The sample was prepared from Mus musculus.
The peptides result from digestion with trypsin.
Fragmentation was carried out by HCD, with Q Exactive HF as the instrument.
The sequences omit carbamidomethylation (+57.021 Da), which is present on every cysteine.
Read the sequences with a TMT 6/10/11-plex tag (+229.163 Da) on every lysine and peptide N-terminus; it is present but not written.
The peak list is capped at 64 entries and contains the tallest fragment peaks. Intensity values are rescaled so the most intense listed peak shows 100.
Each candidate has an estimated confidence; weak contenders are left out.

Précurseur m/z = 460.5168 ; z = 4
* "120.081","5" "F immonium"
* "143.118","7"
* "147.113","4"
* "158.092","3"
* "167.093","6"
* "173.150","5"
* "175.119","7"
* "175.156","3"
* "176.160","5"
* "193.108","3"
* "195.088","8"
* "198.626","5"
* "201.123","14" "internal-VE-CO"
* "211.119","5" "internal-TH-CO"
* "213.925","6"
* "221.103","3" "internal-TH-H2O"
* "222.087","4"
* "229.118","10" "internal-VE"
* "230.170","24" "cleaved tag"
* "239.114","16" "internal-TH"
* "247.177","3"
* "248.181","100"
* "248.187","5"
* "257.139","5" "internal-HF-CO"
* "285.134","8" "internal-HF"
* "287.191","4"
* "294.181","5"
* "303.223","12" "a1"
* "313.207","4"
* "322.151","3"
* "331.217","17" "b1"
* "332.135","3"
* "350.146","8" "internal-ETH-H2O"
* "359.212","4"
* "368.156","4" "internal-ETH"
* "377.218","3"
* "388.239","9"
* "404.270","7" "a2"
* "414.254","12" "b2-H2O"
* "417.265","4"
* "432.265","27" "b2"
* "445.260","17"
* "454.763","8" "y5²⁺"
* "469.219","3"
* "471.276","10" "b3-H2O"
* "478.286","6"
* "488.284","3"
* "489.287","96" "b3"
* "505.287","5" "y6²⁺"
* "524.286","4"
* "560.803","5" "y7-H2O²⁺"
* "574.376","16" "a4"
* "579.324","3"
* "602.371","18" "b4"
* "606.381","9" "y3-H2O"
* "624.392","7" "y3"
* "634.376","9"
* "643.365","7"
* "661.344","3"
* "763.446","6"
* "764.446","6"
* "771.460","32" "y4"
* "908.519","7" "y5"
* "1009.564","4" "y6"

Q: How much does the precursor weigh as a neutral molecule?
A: 1838.038 Da, where the mass equals 4 times (m/z − 1.00728).

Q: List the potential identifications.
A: TTGIVETHFTFK
Reliability: 99%

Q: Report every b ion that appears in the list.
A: b1, b2, b3 and b4.

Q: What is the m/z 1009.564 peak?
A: What appears at m/z 1009.564 is y6, namely the last 6 residues (THFTFK), charge 1+.

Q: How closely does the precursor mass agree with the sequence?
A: A theoretical m/z of 460.5159 puts the error at +2.0 ppm.